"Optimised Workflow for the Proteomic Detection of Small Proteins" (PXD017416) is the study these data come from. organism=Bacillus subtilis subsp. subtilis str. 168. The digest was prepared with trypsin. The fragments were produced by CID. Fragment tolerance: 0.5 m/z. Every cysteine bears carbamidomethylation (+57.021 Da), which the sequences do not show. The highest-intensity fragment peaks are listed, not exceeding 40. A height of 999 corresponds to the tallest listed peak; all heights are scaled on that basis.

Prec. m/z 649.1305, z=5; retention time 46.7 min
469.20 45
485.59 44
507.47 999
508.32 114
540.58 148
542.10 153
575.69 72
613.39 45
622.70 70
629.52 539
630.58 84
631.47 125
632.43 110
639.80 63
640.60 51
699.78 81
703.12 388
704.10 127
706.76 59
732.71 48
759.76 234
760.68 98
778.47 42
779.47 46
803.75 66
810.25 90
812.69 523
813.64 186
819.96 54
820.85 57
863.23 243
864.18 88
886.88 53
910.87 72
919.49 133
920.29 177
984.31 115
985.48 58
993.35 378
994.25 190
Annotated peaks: 812.69 (y14 2+); 542.10 (y14 3+); 863.23 (y15 2+); 919.49 (y16 2+); 993.35 (y17 2+); 507.47 (b9 2+); 629.52 (b11 2+); 703.12 (b12 2+); 759.76 (b13 2+); 810.25 (b14 2+); 540.58 (b14 3+)
Peptide: RSERGVITNPFFLTPDHQVFDAEHLMGK
Match confidence: fairly confident, 90%
Mods: none
Formula: C145H221N41O42S
Calculated monoisotopic mass: 3240.6139 Da
Explained intensity: 61%
Protein match: Inosine-5'-monophosphate dehydrogenase (guaB, P21879)
Protein positions: 90-117
Order taken from the database: R1-N9, P10-F11, P15-K28